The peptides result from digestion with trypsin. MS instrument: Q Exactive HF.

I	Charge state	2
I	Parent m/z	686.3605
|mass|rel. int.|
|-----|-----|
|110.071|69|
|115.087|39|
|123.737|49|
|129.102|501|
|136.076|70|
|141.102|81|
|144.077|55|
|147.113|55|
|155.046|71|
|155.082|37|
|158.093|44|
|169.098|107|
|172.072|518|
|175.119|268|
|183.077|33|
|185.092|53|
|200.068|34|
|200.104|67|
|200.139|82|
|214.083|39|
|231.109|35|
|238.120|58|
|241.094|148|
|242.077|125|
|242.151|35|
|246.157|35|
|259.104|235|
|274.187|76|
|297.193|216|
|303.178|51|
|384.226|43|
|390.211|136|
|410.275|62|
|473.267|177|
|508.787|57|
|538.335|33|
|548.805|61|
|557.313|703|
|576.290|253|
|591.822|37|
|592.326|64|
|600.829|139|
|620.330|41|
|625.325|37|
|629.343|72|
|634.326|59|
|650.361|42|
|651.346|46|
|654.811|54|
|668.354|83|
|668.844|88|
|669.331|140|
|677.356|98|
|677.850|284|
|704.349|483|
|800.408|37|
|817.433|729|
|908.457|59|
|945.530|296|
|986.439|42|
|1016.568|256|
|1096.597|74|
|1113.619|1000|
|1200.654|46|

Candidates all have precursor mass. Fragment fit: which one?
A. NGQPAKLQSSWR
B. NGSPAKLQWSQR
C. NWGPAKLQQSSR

Selected: B, NGSPAKLQWSQR. A count of matched b and y ions gives 5 for A, 17 for B and 2 for C.

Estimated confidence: 99%
Peak annotations: y(1) (175.119), y(2) (303.178), y(3) (390.211), y(4) (576.290), y(5) (704.349), y(6) (817.433), y(7) (945.530), y(7)²⁺ (473.267), y(8) (1016.568), y(8)²⁺ (508.787), y(9) (1113.619), y(9)²⁺ (557.313), y(10) (1200.654), y(10)²⁺ (600.829), y(11)²⁺ (629.343), b(2) (172.072), b(3) (259.104), y(1)-NH3 (158.093), y(6)-NH3 (800.408), y(9)-NH3 (1096.597), y(9)-NH3²⁺ (548.805), y(10)-H2O²⁺ (591.822), y(11)-H2O²⁺ (620.330), b(2)-NH3 (155.046), b(3)-H2O (241.094), b(3)-NH3 (242.077), b(7)-H2O (650.361), b(7)-NH3 (651.346), a(2) (144.077), a(3) (231.109), precursor-H2O²⁺ (677.356), precursor-NH3²⁺ (677.850), int PA-CO (141.102), int PA (169.098), int SP (185.092), int AK (200.139), int LQ (242.151), int PAK (297.193), int SPAK (384.226), int PAKL (410.275), int PAKLQ (538.335)